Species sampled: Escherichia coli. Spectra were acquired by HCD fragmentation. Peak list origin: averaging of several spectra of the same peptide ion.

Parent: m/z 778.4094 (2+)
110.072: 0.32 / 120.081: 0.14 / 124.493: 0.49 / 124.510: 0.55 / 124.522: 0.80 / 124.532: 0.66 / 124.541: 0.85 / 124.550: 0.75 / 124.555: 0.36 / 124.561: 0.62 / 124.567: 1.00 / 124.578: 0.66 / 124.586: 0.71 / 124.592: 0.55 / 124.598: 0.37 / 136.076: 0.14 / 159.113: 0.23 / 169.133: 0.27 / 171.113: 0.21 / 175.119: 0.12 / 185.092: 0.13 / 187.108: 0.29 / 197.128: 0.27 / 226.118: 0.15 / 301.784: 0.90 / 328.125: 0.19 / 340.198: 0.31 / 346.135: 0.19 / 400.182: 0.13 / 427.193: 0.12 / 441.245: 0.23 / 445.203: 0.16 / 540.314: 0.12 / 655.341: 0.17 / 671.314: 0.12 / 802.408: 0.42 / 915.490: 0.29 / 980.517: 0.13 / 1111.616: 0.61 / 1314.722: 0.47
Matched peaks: 110.07 Imm-H, 120.08 Imm-F, 159.11 a2, 187.11 b2, 226.12 b3-H2O, 340.20 y3, 346.14 int. SGNS, 427.19 b5-H2O, 441.25 y4, 445.20 b5, 540.31 y5, 655.34 y6, 802.41 y7, 915.49 y8, 1111.62 y10
Candidates: {"VSGNSPVIFDVTHAL": "high"}
Modifications: none
Molecular formula: C70H110N18O22
Theoretical neutral mass: 1554.8042 Da
Intensity explained: 25%
Protein: 2-dehydro-3-deoxyphosphooctonate aldolase (kdsA, P0A715)
Location: 190-204
Protein's organism: Escherichia coli
Residues whose order the peaks leave open: V1-S2, G3-S5, P6-V7, H13-L15